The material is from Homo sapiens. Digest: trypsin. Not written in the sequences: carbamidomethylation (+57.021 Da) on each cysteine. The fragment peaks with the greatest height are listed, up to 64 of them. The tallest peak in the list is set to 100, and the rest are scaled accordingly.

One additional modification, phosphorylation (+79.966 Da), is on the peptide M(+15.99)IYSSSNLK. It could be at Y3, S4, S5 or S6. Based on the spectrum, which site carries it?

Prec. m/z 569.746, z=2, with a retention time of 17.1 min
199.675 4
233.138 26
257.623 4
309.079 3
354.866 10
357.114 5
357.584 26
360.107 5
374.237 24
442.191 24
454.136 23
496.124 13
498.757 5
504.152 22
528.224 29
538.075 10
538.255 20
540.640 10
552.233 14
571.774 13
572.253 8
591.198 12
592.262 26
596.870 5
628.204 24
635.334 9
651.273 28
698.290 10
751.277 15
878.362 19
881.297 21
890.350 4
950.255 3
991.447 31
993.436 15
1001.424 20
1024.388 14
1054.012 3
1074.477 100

The observation of b3 at 504.152 and y6 at 635.334 is consistent with Y3 and inconsistent with S4. The fragment evidence, b3 at 504.152 and y6 at 635.334, agrees with Y3 but not with S5. Compatible with b3 at 504.152 and y6 at 635.334: Y3. Not compatible: S6. The modification is located at Y3, i.e. M(+15.99)IY(+79.97)SSSNLK.

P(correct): 0.99
Peak labels:
  374.237 y3
  635.334 y6
  878.362 y7
  991.447 y8
  504.152 b3